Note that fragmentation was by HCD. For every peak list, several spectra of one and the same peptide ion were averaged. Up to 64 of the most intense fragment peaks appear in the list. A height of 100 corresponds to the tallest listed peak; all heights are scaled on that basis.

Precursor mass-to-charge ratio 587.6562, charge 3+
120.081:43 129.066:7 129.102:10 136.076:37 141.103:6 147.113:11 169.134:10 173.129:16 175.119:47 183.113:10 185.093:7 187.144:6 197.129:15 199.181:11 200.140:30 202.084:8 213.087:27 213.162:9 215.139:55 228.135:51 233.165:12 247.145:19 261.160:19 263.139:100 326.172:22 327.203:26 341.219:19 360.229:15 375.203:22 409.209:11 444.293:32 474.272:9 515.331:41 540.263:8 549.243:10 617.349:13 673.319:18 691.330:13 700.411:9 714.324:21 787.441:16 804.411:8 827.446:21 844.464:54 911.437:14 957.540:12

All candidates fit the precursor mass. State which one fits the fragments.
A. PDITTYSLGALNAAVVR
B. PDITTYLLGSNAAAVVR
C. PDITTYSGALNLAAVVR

B
The counts of b and y ions that match are 7 for A, 12 for B and 7 for C.

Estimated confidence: secure, 99%
Matched peaks: Y immonium at 136.076, y1 at 175.119, a2 at 185.093, b2 at 213.087, b3 at 326.172, internal AAVV at 341.219, b4-H2O at 409.209, y4 at 444.293, y5 at 515.331, y12++ at 617.349, b6-H2O at 673.319, b6 at 691.330, y7 at 700.411, y8 at 787.441, b7 at 804.411, y9-NH3 at 827.446, y9 at 844.464, y10 at 957.540